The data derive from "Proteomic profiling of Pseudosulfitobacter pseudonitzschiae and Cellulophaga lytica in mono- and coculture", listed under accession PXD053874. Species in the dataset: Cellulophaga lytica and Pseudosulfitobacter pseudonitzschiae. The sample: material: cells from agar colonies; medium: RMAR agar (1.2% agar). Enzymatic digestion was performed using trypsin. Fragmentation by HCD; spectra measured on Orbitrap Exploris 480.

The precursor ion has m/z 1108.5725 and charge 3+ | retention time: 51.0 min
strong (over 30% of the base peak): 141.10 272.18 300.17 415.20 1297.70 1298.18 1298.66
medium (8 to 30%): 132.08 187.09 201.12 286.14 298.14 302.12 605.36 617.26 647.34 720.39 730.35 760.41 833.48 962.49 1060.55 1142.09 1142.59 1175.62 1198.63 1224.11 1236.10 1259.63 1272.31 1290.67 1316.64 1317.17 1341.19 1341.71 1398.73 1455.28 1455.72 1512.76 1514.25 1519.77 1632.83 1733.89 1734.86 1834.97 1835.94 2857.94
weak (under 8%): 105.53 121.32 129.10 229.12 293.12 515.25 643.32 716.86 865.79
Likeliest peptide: LWDIDSPTLYTAITTITQDNEVIDTQKTK
Certainty: 99%
Also possible: none
Molecular formula: C147H235N35O52
Error: +4.1 ppm
Intensity explained: 61%
Bond coverage: 17 of 28
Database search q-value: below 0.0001
Protein match: Beta-galactosidase (Celly_0405, F0RIB4)
Protein's organism: Cellulophaga lytica
Measured neutral mass: 3322.696 Da
Order taken from the database: L1-W2, P7-T8, T11-I13, T17-Q18, N20-V22, T25-K29
Fragment assignments: 415.20: b(3); 300.17: b(2); 1297.70: y(23)^2+; 272.18: a(2); 1341.71: y(24)^2+ isotope; 1512.76: y(27)^2+; 1519.77: y(13); 1398.73: y(25)^2+; 605.36: y(5); 720.39: y(6); 1175.62: y(10); 1142.59: y(20)^2+ isotope; 302.12: int(WD); 730.35: b(6); 1834.97: y(16); 1341.19: y(24)^2+; 1632.83: y(14); 1290.67: y(11); 1198.63: y(21)^2+; 286.14: int(SPT); 1060.55: y(19)^2+; 1142.09: y(20)^2+; 833.48: y(7); 201.12: int(DI-CO); 1733.89: y(15); 647.34: int(PTLYTA); 643.32: b(5); 229.12: int(DI); 129.10: y(1)-H2O